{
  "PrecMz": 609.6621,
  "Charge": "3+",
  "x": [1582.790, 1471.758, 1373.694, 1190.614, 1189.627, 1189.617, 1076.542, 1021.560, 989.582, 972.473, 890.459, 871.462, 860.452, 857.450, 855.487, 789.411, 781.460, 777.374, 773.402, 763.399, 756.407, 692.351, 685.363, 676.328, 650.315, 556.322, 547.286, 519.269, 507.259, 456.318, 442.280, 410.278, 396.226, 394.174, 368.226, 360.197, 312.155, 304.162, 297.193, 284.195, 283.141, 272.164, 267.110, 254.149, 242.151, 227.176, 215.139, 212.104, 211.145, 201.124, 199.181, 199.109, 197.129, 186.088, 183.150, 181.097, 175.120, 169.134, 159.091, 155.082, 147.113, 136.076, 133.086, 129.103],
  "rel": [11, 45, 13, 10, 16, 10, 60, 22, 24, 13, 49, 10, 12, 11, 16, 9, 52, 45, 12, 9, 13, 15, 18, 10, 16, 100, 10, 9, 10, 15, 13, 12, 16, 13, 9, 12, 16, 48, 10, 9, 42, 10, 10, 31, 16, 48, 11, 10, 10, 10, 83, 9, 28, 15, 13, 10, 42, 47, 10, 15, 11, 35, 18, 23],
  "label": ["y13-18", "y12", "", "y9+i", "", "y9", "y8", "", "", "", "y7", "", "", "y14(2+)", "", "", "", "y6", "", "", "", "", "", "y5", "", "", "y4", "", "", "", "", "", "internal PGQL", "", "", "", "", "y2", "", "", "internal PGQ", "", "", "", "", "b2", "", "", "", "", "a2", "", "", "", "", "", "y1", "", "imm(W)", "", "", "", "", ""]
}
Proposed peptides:
  LLEPGQLWLTEKDER | near certain, 99%
Formula: C82H131N21O26
Monoisotopic mass: 1825.9574 Da
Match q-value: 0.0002
Species: Streptomyces rimosus
Precursor neutral mass: 1825.964 Da
Order not fixed by the main ion series: P4-Q6, K12-D13

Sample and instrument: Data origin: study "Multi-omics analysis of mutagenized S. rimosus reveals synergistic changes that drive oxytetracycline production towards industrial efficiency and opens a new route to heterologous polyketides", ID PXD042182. Sampled organism(s): Streptomyces rimosus subsp. rimosus. Sample conditions: material: cells. Digestion enzyme: trypsin. Instrument | Q Exactive HF. Peaks come from MaxQuant's processed lists, in which most multiply charged fragments are given as 1+.